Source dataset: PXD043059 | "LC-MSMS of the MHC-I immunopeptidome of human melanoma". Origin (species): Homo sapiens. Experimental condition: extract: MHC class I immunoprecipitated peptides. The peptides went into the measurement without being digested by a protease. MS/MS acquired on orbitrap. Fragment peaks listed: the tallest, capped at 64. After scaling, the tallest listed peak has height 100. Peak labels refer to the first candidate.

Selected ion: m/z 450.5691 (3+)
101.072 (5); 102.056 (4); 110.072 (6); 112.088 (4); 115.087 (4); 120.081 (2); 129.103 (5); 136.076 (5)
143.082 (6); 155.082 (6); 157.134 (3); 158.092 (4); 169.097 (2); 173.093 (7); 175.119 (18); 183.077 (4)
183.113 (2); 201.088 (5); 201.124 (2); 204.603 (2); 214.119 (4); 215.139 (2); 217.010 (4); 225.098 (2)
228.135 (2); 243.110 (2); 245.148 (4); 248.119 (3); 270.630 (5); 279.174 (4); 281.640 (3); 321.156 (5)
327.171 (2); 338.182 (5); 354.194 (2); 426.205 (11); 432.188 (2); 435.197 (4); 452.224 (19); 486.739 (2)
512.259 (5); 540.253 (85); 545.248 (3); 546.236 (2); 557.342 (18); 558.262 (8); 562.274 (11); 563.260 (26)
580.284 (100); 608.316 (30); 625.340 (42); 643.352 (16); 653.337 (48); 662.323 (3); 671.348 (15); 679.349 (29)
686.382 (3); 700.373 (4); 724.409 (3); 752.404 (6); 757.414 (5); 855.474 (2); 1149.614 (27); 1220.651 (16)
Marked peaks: [(580.284, "y4"), (540.253, "b5-H2O"), (653.337, "b6-H2O"), (679.349, "y5"), (1149.614, "y9"), (563.260, "y4-NH3"), (452.224, "y3"), (175.119, "y1"), (1220.651, "y10"), (643.352, "a6"), (671.348, "b6"), (562.274, "y4-H2O"), (426.205, "b4-H2O"), (558.262, "b5"), (173.093, "a2"), (752.404, "b7-H2O"), (136.076, "imm. Y"), (270.630, "b5-H2O++"), (321.156, "y2-NH3"), (201.088, "b2"), (338.182, "y2"), (101.072, "imm. Q"), (435.197, "y3-NH3"), (102.056, "a1"), (158.092, "y1-NH3"), (183.077, "b2-H2O"), (112.088, "imm. R-NH3"), (662.323, "y5-NH3"), (228.135, "int(NI)"), (243.110, "int(QN)"), (327.171, "b6-H2O++")]
Ranking:
1. EASRNIVQNYR [confident]
Monoisotopic mass: 1348.6848 Da
Precursor mass error: +0.5 ppm
Explained intensity: 72%
Protein: Sideroflexin-3 (SFXN3, Q9BWM7)
Location: 44-54
Taxon: Homo sapiens
Measured neutral mass: 1348.685 Da
Order not shown by the fragments: S3-N5